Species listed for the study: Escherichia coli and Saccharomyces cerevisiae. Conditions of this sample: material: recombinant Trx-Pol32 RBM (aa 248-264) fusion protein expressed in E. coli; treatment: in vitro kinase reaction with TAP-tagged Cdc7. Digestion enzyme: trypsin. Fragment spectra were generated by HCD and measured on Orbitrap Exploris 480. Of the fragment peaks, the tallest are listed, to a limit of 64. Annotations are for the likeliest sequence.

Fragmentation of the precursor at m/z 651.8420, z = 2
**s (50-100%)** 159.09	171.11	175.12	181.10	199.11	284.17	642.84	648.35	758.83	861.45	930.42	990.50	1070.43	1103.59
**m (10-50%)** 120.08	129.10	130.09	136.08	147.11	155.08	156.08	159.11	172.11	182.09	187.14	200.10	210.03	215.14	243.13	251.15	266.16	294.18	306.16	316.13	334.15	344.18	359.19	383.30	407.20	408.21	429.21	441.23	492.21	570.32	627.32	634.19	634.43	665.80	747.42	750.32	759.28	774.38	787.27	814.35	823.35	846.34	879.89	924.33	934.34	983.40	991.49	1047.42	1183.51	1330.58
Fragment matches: y1 +R at 175.12, y5 at 648.35, y6 +V at 747.42, y7 +N at 861.45, y8 +E at 990.50, y9 +L at 1103.59, b2 +QA at 200.10, b2-H2O at 182.09, a2 at 172.11, prec-H2O^2 at 642.84, immonium W at 159.09
Proposed sequence: QALENVSTWVR, 99%
Modifications: none
Monoisotopic mass: 1301.6728 Da
Cleavages seen: 6 of 10
Source protein: Protein HemX (hemX, P09127)
Location: 304-314
Organism: Escherichia coli
Precursor neutral mass: 1301.669 Da
Order not shown by the fragments: Q1-A2, S7-V10